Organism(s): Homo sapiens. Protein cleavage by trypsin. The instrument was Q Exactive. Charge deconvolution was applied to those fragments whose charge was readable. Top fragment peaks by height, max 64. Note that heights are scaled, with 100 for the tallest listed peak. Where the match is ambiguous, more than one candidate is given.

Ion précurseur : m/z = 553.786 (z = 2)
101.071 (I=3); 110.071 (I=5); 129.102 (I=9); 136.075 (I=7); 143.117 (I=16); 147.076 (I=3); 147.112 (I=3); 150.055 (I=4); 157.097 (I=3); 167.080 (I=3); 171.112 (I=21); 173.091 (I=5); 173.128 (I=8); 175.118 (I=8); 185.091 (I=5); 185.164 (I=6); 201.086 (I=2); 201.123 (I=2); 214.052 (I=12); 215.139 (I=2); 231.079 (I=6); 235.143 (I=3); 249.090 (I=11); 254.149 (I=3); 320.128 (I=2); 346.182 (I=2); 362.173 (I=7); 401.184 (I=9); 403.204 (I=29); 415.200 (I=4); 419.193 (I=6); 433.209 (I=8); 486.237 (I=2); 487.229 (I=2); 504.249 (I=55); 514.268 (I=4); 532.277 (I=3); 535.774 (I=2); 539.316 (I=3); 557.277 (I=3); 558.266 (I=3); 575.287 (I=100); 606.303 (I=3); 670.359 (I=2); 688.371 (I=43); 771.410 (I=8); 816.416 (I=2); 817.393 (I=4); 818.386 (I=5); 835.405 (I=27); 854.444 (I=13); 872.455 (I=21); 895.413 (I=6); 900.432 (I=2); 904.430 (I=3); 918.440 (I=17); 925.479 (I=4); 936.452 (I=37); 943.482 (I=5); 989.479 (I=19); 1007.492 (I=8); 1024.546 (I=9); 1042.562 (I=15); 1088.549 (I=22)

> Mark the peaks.
175.118 y1 +R, 346.182 y3 +GN, 403.204 y4 +G, 504.249 y5 +T, 575.287 y6 +A, 688.371 y7 +L, 835.405 y8 +M(+15.99), 936.452 y9 +T, 1007.492 y10 +A, 171.112 b2 +VA, 419.193 b4 +TM(+15.99), 532.277 b5 +L, 486.237 y5-H2O, 487.229 y5-NH3, 557.277 y6-H2O, 558.266 y6-NH3, 670.359 y7-H2O, 771.410 y8-CH4SO, 817.393 y8-H2O, 818.386 y8-NH3, 872.455 y9-CH4SO, 918.440 y9-H2O, 989.479 y10-H2O, 254.149 b3-H2O, 401.184 b4-H2O, 514.268 b5-H2O, 539.316 b6-CH4SO, 143.117 a2, 173.091 int AT, 231.079 int TM(+15.99)-H2O, 249.090 int TM(+15.99), 320.128 int ATM(+15.99), 362.173 int TM(+15.99)L, 433.209 int ATM(+15.99)L

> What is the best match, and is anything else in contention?
VATM(+15.99)LATGGNR
Reliability: confident

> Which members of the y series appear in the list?
y1, y3, y4, y5, y6, y7, y8, y9 and y10.

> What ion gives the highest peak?
That's y6 at m/z 575.287, in other words the last 6 residues (ATGGNR), charge 1+.

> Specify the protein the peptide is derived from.
Growth hormone-inducible transmembrane protein (GHITM, Q9H3K2), residues 333 to 343.

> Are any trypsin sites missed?
It has none.